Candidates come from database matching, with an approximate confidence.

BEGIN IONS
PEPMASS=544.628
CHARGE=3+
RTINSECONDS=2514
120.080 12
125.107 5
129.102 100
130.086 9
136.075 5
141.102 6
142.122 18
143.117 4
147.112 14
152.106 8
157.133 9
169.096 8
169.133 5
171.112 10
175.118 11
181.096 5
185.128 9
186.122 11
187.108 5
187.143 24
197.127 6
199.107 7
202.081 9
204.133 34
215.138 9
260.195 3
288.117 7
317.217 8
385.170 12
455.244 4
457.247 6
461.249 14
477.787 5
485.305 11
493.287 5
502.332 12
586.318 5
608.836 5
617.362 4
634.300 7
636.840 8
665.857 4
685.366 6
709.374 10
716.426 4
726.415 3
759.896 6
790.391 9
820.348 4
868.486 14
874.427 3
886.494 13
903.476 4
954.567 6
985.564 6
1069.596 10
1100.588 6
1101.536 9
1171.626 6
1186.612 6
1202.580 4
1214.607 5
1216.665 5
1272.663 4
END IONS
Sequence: LTSNFDAERIPAIGK
Conf.: 0.99
Calculated mass: 1630.8679 Da
Share of listed intensity explained: 48%
Bonds covered: 10 of 14
Protein: Acetyl-coa carboxylase (ACC1, B7G7S4)
Location: 1186-1200
Taxon: Phaeodactylum tricornutum
Stretches of unproven order: A7-I10, P11-A12
Labelled peaks: imm F 120.080; y1-H2O 129.102; y1-NH3 130.086; y1 147.112; y2-H2O 186.122; y2-NH3 187.108; a2 187.143; b2-H2O 197.127; y2 204.133; b2 215.138; y3 317.217; y9++ 477.787; y5 485.305; y11++ 608.836; y12++ 665.857; y13++ 709.374; y14++ 759.896; y9 954.567; y10 1069.596; y11 1216.665

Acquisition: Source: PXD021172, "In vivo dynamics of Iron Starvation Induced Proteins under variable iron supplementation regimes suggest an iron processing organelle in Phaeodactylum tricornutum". The sample derives from Phaeodactylum tricornutum. Sample details: material: cells. The proteins were cleaved with trypsin. These spectra were measured on Q Exactive Plus.